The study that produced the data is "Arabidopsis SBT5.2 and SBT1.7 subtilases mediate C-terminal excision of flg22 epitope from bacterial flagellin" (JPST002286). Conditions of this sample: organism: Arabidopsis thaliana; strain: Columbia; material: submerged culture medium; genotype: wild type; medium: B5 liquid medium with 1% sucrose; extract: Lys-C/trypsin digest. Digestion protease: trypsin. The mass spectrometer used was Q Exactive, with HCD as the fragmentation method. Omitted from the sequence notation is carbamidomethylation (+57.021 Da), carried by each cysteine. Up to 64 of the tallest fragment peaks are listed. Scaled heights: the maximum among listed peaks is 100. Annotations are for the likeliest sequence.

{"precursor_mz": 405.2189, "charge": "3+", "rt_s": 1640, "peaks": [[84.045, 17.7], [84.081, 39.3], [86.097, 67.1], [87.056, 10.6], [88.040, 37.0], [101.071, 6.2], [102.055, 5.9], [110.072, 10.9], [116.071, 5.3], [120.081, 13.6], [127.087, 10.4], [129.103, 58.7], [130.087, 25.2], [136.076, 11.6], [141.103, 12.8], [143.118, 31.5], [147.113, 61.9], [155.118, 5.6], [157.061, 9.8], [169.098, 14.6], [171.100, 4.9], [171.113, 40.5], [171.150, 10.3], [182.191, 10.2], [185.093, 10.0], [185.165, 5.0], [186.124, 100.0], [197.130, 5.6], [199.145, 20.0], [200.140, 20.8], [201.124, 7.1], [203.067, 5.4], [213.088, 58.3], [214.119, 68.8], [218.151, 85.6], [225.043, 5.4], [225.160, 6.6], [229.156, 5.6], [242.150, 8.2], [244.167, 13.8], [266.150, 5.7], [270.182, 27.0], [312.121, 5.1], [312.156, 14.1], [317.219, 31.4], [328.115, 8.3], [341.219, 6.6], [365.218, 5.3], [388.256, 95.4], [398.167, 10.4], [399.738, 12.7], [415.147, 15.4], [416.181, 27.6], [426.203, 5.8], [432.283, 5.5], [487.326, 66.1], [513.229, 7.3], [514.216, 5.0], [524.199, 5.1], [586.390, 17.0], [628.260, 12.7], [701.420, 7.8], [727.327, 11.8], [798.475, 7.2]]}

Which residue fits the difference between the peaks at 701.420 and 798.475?
gap=97.055; residue=proline (P); residue mass=97.053

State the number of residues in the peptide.
Peptide length = 12 residues.

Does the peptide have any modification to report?
No modifications to list.

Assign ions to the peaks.
  147.113 y1 +K
  218.151 y2 +A
  317.219 y3 +V
  388.256 y4 +A
  487.326 y5 +V
  244.167 y5^2
  586.390 y6 +V
  701.420 y7 +D
  798.475 y8 +P
  399.738 y8^2
  214.119 b2 +NV
  416.181 b4 +SD
  513.229 b5 +P
  628.260 b6 +D
  727.327 b7 +V
  129.103 y1-H2O
  130.087 y1-NH3
  200.140 y2-H2O
  201.124 y2-NH3
  398.167 b4-H2O
  87.056 a1
  186.124 a2
  143.118 internal VA-CO
  171.113 internal VA
  171.150 internal VV-CO
  185.093 internal DP-CO
  199.145 internal VV
  203.067 internal SD
  213.088 internal DP
  242.150 internal AVA
  270.182 internal VVA
  312.156 internal PDV
  328.115 internal DPD
  341.219 internal VAVA
  415.147 internal SDPD
  84.081 immonium K-NH3
  88.040 immonium D

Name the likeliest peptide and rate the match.
1. NVSDPDVVAVAK [0.99]

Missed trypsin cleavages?
Count: 0.

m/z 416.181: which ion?
The ion b4 gives the peak at m/z 416.181; it corresponds to the first 4 residues (NVSD), charge 1+.